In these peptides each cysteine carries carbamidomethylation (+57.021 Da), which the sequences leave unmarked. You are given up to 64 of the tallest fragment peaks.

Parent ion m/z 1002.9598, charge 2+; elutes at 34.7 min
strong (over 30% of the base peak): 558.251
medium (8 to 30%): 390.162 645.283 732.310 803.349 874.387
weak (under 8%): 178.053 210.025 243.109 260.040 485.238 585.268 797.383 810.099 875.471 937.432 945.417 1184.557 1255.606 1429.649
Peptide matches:
1. STAPSAAASASASAAASSPAGGGAE 0.90
Modified residues: none | Calculated mass: 2003.9032 Da | Precursor error: +0.9 ppm | Intensity explained: 84% | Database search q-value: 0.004 | Source protein: Transcription intermediary factor 1-beta (TRIM28, Q13263) | Organism: Homo sapiens
Peak annotations:
558.251 y7
645.283 y8
732.310 y9
390.162 y5
803.349 y10
874.387 y11
1429.649 b18-H2O
1184.557 b15-H2O
243.109 int AGGG
945.417 y12
797.383 b10-H2O
485.238 int PSAAAS

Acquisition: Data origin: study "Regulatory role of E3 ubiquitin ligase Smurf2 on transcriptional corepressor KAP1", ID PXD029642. Source organism: Homo sapiens. Conditions of this sample: strain: HEK293T; material: cells; genotype: FLAG-KAP1 overexpression. Enzymatic digestion was performed using trypsin. The spectra come from Q Exactive, and fragmentation was by HCD.